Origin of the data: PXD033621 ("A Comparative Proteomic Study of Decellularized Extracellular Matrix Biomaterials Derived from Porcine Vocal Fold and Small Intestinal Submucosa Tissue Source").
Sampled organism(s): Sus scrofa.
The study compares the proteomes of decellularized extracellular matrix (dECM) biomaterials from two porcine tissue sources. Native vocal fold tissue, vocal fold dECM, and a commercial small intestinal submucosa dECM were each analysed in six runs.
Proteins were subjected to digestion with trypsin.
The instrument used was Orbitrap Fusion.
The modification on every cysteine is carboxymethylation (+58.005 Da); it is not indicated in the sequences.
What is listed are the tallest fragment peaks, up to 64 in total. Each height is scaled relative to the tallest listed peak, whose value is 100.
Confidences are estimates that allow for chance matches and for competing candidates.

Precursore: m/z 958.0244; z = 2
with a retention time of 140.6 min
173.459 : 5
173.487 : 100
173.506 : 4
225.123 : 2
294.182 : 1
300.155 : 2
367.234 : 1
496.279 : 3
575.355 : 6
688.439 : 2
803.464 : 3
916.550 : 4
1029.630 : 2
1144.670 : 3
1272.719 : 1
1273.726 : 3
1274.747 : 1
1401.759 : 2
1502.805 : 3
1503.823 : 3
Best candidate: ELGLTEQDIIDLPALFK
Certainty: 99%
PTMs: none | Molecular formula: C88H143N19O28 | Theoretical neutral mass: 1914.0350 Da | Mass error: -0.4 ppm | Matched intensity: 23% | Backbone bonds with an ion: 11 of 16 | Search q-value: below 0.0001 | Precursor neutral mass: 1914.034 Da | Residues whose order the peaks leave open: E1-G3, P13-L15, F16-K17
Peak labels:
- 575.36: y5
- 916.55: y8
- 1144.67: y10
- 1502.81: y13
- 496.28: b5-H2O
- 803.46: y7
- 688.44: y6
- 300.16: b3
- 1401.76: y12
- 1029.63: y9
- 225.12: b2-H2O
- 1272.72: y11
- 294.18: y2